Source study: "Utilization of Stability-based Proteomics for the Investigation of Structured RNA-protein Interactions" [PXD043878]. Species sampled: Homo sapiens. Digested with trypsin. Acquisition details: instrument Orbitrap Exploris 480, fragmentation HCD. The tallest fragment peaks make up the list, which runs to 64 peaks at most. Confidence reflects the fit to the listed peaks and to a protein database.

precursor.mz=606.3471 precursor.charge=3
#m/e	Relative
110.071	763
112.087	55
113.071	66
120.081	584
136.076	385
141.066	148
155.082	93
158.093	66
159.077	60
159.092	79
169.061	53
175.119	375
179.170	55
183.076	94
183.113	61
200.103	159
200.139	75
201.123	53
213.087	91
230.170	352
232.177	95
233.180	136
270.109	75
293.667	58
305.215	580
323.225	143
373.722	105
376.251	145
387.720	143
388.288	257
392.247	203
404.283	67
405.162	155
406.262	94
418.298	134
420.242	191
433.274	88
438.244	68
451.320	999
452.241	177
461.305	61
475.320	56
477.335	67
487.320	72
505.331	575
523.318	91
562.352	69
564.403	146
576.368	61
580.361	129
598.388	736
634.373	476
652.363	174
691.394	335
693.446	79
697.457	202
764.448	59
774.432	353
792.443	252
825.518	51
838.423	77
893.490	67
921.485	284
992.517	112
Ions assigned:
- 120.08: imm. F
- 141.07: GT-18 internal
- 159.08: GT internal
- 200.10: AQ internal
- 305.22: cleaved tag
- 392.25: b1
- 438.24: y9(3+)
- 451.32: y1
- 477.34: a2
- 487.32: b2-18
- 505.33: b2
- 598.39: y2
- 634.37: b3
- 691.39: b4
- 697.46: y3
- 764.45: a5
- 774.43: b5-18
- 792.44: b5
- 825.52: y4
- 893.49: a6
- 921.49: b6
- 992.52: b7
Match: (tmtpro)-SLEGTEAQVFK(tmtpro) (high, 99%)
Modifications: a TMTpro tag on the N-terminus and a TMTpro tag on K11 | Theoretical neutral mass: 1816.0228 Da | Explained intensity: 53% | Protein's organism: Homo sapiens | Observed mass: 1816.019 Da | Residues whose order the peaks leave open: none